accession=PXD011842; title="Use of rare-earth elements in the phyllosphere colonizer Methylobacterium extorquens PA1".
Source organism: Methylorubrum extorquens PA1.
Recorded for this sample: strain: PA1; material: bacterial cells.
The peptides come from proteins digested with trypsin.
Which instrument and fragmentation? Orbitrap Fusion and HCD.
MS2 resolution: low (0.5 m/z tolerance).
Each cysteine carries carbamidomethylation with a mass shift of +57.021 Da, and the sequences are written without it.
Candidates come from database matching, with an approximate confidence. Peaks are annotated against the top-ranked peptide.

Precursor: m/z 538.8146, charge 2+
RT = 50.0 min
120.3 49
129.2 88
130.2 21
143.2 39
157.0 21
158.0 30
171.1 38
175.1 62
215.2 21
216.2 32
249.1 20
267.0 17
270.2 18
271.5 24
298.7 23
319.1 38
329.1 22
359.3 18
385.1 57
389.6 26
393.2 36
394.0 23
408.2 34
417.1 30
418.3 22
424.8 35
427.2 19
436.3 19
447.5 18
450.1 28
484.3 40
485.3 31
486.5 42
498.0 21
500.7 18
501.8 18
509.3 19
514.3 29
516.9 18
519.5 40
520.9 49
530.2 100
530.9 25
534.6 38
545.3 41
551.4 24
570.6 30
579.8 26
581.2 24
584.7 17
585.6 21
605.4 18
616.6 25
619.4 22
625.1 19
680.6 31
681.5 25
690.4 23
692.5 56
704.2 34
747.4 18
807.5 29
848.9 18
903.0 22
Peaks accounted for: 530.2 is precursor-H2O²⁺; 129.2 is a1; 175.1 is y1; 385.1 is b3; 692.5 is y6; 120.3 is Imm-F; 545.3 is y5; 514.3 is b4-H2O; 807.5 is y7; 215.2 is y2-NH3; 157.0 is y1-H2O; 270.2 is b2
Possible identities:
- RLDFTVIGR (high)
PTMs: none | Molecular formula: C48H81N15O13 | Calculated monoisotopic mass: 1075.6138 Da | Share of listed intensity explained: 29% | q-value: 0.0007 | Neutral mass: 1075.615 Da | Order taken from the database: R1-L2, T5-G8